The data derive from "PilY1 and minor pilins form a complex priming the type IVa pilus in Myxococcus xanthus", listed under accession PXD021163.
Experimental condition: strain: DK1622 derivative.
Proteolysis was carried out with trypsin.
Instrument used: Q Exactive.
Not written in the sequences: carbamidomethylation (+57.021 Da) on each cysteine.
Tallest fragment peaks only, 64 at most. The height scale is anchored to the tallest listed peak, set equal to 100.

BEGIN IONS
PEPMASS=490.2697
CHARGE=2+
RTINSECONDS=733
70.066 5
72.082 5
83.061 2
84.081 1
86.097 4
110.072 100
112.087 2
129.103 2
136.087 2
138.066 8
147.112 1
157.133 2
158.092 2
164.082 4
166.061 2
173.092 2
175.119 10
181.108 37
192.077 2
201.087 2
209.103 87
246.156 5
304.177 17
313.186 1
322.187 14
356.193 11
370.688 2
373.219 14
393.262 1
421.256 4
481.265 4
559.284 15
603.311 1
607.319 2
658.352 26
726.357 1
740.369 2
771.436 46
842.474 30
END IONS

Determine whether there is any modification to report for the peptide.
Negative.

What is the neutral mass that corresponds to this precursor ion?
Applying (m/z − 1.00728) × 2 yields 978.525 Da.

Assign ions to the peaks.
y1 175.119
y3 373.219
y5 559.284
y6 658.352
y7 771.436
y8 842.474
b2 209.103
b3 322.187
b4 421.256
b6 607.319
y1-NH3 158.092
y3-NH3 356.193
b3-H2O 304.177
a2 181.108
a4 393.262
precursor-H2O 2+ 481.265
immonium P 70.066
immonium V 72.082
immonium L/I 86.097
immonium H 110.072
immonium R-NH3 112.087

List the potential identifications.
HAIVGEPTR
Estimated confidence: firm, 99%
Not ruled out: none found

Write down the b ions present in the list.
b2, b3, b4 and b6.